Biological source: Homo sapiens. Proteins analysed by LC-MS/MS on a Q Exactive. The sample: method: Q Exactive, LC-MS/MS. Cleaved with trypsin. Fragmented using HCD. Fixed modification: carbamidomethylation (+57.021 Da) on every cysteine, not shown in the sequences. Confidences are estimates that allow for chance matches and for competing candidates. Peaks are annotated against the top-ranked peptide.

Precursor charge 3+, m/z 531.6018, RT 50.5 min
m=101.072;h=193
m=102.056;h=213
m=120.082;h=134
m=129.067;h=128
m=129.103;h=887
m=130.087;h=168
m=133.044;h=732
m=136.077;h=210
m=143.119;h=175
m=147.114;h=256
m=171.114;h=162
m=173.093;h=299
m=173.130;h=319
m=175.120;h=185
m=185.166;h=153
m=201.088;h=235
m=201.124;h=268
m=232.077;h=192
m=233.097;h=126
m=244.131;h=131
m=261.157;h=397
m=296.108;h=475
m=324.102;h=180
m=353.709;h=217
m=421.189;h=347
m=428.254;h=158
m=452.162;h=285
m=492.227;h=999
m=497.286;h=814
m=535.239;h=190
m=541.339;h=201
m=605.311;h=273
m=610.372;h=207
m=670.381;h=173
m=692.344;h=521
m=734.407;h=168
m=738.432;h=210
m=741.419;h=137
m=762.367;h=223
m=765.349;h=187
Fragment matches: y1 +K at 147.114 | y2 +N at 261.157 | y3 +C at 421.189 | y4 +A at 492.227 | y5 +I at 605.311 | y6 +S at 692.344 | b2 +AE at 201.088 | b4 +KV at 428.254 | b5 +L at 541.339 | b6 +E at 670.381 | b7 +A at 741.419 | y1-18 at 129.103 | y1-17 at 130.087 | y2-17 at 244.131 | a2 at 173.093 | immonium E at 102.056 | immonium C(cam) at 133.044
Proposed peptides:
1. AEKVLEACSIACNK (prob. 0.99)
Modifications: only the fixed ones
Formula: C65H113N19O23S2
Calculated mass: 1591.7698 Da
Backbone bonds with an ion: 11 of 13
From protein: Serine hydroxymethyltransferase, cytosolic (SHMT1, P34896)
Protein positions: 373-386
Organism: Homo sapiens